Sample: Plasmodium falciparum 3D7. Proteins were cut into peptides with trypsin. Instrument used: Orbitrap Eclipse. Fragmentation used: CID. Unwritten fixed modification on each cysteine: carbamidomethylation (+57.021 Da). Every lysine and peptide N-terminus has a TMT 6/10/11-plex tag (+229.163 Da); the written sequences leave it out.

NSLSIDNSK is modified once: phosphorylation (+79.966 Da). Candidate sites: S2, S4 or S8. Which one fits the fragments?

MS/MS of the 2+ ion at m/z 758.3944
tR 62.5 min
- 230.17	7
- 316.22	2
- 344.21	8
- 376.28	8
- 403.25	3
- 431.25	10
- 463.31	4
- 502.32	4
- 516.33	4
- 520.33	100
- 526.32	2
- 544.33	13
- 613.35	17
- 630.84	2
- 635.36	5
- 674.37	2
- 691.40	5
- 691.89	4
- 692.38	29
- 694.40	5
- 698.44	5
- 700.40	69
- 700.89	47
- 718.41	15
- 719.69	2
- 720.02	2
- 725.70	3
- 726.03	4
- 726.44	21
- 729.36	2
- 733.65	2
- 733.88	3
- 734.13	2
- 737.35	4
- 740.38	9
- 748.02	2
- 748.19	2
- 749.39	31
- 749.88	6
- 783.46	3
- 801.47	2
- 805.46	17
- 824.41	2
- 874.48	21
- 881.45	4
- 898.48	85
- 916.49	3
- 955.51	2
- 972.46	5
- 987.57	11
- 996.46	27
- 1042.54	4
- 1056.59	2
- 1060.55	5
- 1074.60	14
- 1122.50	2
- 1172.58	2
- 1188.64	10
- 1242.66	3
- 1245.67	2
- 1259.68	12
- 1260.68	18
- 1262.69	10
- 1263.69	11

So it is S4: NSLS[+79.9663]IDNSK. Judged by b2 at 431.25, b3 at 544.33 and y6 at 972.46, the fit is to S4 and not to S2. Ion evidence (y2 at 463.31, y4 at 692.38 and y5 at 805.46) fits S4, not S8.

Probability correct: 99%
Labelled peaks:
230.17,cleaved tag
316.22,a1
344.21,b1
376.28,y1
403.25,a2
431.25,b2
463.31,y2
516.33,a3
526.32,b3-H2O
544.33,b3
613.35,b4-H3PO4
674.37,y4-H2O
692.38,y4
726.44,b5-H3PO4
749.39,parent-H2O++
749.88,parent-NH3++
805.46,y5
824.41,b5
874.48,y6-H3PO4
955.51,b7-H3PO4
972.46,y6
987.57,y7-H3PO4
1042.54,b8-H3PO4
1074.60,y8-H3PO4
1122.50,b8-H2O
1172.58,y8